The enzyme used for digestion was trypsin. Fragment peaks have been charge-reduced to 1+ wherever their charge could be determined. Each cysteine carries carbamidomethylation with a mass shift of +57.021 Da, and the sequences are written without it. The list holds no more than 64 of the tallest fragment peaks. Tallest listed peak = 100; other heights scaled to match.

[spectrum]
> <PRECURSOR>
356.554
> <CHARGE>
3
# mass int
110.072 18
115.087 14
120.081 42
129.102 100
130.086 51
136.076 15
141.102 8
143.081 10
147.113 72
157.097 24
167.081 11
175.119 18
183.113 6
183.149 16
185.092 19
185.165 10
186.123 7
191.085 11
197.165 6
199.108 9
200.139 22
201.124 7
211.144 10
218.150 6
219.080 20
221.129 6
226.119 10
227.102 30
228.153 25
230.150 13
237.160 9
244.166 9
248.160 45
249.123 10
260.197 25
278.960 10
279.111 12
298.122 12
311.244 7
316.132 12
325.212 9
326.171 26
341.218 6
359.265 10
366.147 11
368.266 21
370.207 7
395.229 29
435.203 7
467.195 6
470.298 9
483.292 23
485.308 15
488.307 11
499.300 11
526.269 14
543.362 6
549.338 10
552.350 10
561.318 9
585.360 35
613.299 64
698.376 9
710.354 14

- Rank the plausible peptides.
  {"SGKPLPEVLK": "very strong"}

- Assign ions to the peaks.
  129.102: y1-H2O
147.113: y1
130.086: y1-NH3
585.360: y5
326.171: int PEV
260.197: y2
483.292: b5
488.307: y4
359.265: y3
470.298: y4-H2O
370.207: b4

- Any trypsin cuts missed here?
  There are none.

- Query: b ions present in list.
  b4 and b5.